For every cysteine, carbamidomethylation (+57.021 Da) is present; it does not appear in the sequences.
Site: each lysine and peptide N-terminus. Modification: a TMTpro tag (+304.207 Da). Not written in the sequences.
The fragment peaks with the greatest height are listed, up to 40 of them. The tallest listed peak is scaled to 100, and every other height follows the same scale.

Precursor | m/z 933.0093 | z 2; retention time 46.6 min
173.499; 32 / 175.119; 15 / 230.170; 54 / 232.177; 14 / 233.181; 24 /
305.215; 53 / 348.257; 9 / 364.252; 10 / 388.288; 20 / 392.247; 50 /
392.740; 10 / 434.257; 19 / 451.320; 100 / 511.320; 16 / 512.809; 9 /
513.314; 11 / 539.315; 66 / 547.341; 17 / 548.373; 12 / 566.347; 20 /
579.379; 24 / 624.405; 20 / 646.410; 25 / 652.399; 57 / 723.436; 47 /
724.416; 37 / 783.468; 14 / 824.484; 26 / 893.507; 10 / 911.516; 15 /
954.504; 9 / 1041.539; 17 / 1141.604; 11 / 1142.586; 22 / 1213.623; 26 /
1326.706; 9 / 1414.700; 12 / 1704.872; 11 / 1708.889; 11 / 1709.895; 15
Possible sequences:
  SFIATSTEGTDK (prob. 0.99)
Modifications: only the fixed ones | Elemental formula: C69[13C]14H135N15[15N]4O28 | Intensity explained: 65% | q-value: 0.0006 | From protein: Biorientation of chromosomes in cell division 1-like 1 (Bod1l1, M0RC54) | Neutral mass: 1864.004 Da
Explained peaks: 305.215 -> whole tag, 364.252 -> a1, 392.247 -> b1, 451.320 -> y1, 511.320 -> a2, 539.315 -> b2, 566.347 -> y2, 624.405 -> a3, 652.399 -> b3, 723.436 -> b4, 724.416 -> y4, 824.484 -> b5, 893.507 -> b6-H2O, 911.516 -> b6, 954.504 -> y6, 1041.539 -> y7, 1141.604 -> b8, 1142.586 -> y8, 1213.623 -> y9, 1326.706 -> y10, 1414.700 -> b11

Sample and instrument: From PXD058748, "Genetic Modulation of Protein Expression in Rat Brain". Sampled organism(s): Rattus norvegicus. Sample details: material: whole brain. Proteolysis: trypsin. Tandem mass spectra were obtained on Orbitrap Fusion by means of HCD fragmentation.